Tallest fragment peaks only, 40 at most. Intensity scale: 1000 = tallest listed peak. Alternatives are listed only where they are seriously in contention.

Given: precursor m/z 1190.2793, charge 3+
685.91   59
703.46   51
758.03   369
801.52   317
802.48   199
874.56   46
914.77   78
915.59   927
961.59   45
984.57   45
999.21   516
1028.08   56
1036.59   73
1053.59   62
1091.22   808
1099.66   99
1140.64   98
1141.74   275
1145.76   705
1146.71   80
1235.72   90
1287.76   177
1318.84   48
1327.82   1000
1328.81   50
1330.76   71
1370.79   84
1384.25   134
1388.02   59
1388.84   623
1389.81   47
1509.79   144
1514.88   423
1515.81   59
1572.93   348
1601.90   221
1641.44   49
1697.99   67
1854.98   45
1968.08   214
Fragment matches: 874.56 = y8; 961.59 = y9; 1145.76 = y11; 1330.76 = y13; 1514.88 = y15; 758.03 = y15++; 1601.90 = y16; 801.52 = y16++; 999.21 = y21++; 1091.22 = y23++; 1141.74 = y24++; 1235.72 = y26++; 1327.82 = y28++; 1384.25 = y29++; 703.46 = b4; 915.59 = b6; 1099.66 = b8; 1287.76 = b10; 1388.84 = b11; 1572.93 = b13; 1854.98 = b17; 1968.08 = b18; 1028.08 = b19++; 1641.44 = b32++; 1318.84 = y28-H2O++; 1370.79 = b11-H2O; 1146.71 = y11 13C; 1389.81 = b11 13C; 1515.81 = y15 13C
Best match: [+229.1629]-SQEEVLPSSTTPSPGGALSPSGQPSSSATEVVLR (90%)
Precursor error: +1.5 ppm | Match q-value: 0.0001 | Protein: Bridging integrator 2 (BIN2, Q9UBW5) | Measured neutral mass: 3567.816 Da

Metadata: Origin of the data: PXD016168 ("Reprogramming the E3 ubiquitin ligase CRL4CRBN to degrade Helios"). The sample was sourced from Homo sapiens. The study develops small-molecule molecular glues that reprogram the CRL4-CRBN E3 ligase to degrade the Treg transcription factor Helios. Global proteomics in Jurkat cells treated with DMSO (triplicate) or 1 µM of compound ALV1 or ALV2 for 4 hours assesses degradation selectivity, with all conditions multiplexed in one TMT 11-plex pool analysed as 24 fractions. Conditions of this sample: run type: fraction series; strain: Jurkat; material: cells; health: T-cell acute lymphoblastic leukemia cell line; time: 4 hours; tmt channels: vehicle (DMSO) x3, ALV1 1 µM, ALV2 1 µM; fraction: 17. The protease here was trypsin. Run on Orbitrap Fusion Lumos, fragmented with CID. Fragment m/z values are accurate only to about 0.5.